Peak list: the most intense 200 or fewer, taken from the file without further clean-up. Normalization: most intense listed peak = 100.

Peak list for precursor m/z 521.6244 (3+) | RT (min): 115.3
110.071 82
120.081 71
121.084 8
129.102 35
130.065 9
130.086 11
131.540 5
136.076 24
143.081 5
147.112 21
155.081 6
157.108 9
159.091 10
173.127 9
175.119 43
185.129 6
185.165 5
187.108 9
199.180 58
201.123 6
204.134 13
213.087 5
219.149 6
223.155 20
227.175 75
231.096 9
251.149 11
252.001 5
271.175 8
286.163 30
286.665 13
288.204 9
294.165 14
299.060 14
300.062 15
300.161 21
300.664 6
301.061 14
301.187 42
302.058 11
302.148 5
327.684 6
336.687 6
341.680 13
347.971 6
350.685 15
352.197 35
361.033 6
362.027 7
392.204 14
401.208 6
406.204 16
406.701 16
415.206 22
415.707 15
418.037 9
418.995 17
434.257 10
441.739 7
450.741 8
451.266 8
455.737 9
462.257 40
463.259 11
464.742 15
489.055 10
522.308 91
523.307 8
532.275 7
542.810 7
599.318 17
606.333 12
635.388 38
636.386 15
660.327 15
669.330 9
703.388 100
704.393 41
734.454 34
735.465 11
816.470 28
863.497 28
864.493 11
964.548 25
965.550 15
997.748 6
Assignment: RHPAHTEVLAYLR
Probability: 99%
Monoisotopic mass: 1561.8477 Da; Mass error: +2.3 ppm; Matched intensity: 35%; Backbone bonds with an ion: 9 of 12; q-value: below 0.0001; Measured neutral mass: 1561.851 Da
Ion assignments:
175.119 y(1)
288.204 y(2)
451.266 y(3)
635.388 y(5)
734.454 y(6)
863.497 y(7)
964.548 y(8)
294.165 b(2)
462.257 b(4)
599.318 b(5)
300.161 b(5)^2+
350.685 b(6)^2+
415.206 b(7)^2+
464.742 b(8)^2+
157.108 y(1)-18
271.175 y(2)-17
187.108 b(3)-18^2+
341.680 b(6)-18^2+
406.204 b(7)-18^2+
455.737 b(8)-18^2+
110.071 imm(H)
136.076 imm(Y)
300.664 b(5)^2+ isotope
415.707 b(7)^2+ isotope
463.259 b(4) isotope
636.386 y(5) isotope
864.493 y(7) isotope
965.550 y(8) isotope

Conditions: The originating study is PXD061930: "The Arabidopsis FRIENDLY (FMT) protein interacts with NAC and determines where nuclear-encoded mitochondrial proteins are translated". The sample was taken from Arabidopsis thaliana. Protease for the digest: trypsin. The data come from Q Exactive Plus.